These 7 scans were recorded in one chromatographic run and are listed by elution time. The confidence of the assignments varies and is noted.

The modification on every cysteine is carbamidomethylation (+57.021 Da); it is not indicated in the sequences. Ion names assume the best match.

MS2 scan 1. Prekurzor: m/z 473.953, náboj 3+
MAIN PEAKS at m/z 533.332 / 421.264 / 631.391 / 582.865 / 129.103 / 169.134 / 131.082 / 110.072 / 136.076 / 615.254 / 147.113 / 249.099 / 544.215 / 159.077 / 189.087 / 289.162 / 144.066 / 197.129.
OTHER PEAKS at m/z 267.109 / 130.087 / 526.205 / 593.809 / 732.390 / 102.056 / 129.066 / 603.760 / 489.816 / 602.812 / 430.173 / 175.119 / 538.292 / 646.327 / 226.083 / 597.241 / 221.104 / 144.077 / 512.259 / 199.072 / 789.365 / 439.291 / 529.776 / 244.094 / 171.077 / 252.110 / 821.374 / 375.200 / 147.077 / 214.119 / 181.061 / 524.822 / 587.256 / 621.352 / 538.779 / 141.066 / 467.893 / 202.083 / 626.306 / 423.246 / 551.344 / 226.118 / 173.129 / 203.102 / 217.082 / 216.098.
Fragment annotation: nothing assigned
Rank 1: unknown

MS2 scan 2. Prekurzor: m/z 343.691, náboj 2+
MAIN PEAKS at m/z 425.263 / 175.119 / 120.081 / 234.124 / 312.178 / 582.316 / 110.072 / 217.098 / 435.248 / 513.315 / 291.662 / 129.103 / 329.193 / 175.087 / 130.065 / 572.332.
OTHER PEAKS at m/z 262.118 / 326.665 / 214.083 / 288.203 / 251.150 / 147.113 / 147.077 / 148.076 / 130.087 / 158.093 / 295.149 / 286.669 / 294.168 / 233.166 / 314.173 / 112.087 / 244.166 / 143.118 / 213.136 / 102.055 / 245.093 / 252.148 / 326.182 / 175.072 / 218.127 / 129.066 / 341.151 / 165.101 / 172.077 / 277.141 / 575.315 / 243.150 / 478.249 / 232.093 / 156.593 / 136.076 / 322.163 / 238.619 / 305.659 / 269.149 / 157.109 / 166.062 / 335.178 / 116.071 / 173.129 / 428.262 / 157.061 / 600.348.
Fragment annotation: nothing assigned
Rank 1: none found

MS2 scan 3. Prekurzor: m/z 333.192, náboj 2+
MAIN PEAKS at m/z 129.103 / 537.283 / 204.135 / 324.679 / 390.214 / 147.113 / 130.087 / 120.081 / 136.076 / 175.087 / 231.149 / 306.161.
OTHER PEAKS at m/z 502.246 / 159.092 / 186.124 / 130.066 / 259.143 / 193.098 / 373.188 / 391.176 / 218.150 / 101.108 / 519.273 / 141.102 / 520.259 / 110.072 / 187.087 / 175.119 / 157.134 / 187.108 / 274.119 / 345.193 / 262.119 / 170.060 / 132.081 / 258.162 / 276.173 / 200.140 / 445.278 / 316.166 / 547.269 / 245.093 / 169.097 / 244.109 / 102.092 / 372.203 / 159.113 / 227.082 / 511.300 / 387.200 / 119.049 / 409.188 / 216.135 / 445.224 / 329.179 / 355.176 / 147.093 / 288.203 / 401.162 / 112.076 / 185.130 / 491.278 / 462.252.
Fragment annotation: nothing assigned
Rank 1: none found

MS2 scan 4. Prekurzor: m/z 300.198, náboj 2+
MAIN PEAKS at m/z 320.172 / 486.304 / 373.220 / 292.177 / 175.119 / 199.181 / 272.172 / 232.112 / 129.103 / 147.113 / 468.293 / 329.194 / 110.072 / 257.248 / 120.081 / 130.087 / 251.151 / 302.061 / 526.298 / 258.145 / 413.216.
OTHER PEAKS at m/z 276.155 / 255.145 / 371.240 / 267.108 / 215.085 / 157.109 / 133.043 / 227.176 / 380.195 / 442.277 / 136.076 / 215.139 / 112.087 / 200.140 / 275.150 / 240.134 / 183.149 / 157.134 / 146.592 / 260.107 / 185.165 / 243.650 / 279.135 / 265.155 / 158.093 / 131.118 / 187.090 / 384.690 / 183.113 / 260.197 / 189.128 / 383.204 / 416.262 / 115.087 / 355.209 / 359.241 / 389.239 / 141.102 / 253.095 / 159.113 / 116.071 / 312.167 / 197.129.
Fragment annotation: nothing assigned
Rank 1: not identified

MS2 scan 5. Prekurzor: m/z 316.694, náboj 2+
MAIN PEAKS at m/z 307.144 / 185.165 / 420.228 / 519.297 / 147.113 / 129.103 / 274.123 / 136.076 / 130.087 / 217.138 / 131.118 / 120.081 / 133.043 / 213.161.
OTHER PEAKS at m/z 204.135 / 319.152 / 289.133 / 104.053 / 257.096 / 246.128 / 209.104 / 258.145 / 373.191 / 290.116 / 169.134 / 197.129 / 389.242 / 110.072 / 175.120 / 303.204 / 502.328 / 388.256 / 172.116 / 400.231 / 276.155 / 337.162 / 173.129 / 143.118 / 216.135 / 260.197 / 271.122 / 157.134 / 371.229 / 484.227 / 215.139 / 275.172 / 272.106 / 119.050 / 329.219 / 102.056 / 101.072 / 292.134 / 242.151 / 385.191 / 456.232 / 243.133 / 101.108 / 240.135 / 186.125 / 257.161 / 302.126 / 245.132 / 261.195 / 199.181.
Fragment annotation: nothing assigned
Rank 1: unassigned

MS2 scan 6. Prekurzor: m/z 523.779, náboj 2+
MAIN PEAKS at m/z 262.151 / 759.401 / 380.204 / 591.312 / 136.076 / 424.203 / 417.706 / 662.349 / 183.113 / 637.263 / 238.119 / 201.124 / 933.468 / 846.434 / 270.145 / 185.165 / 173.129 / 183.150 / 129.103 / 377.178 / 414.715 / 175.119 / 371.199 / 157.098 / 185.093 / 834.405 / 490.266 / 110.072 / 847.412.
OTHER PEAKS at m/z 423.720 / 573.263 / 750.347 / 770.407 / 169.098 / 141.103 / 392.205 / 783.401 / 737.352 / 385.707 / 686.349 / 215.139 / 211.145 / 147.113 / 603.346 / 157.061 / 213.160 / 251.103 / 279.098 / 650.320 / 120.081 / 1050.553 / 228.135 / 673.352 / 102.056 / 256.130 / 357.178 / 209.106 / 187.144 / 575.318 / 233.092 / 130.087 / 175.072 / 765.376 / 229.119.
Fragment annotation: 147.113 (y1 +K), 650.320 (y5), 737.352 (y6 +S), 834.405 (y7 +P), 417.706 (y7++), 933.468 (y8 +V), 213.160 (b2 +IV), 129.103 (y1-H2O), 130.087 (y1-NH3), 673.352 (y6-CH4SO), 770.407 (y7-CH4SO), 385.707 (y7-CH4SO++), 185.165 (a2)
Rank 1: IVPSIDQM[+15.9949]K
Conf.: 65%
Next best: something unlisted, probability 35%

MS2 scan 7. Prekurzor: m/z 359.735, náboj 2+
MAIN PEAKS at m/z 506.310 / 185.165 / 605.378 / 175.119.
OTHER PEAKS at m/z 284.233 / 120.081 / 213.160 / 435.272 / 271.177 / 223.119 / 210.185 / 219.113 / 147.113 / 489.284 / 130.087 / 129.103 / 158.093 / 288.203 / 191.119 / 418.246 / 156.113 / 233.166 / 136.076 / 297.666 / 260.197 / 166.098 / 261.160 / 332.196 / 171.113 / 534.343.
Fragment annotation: nothing assigned
Rank 1: no reliable match

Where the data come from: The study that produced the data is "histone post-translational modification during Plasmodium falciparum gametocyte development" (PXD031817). Origin (species): Plasmodium falciparum 3D7. Sample conditions: strain: 3D7; material: gametocytes; extract: acid-extracted histones, in-gel digest. The enzyme used for digestion was trypsin. The instrument used was Q Exactive Plus.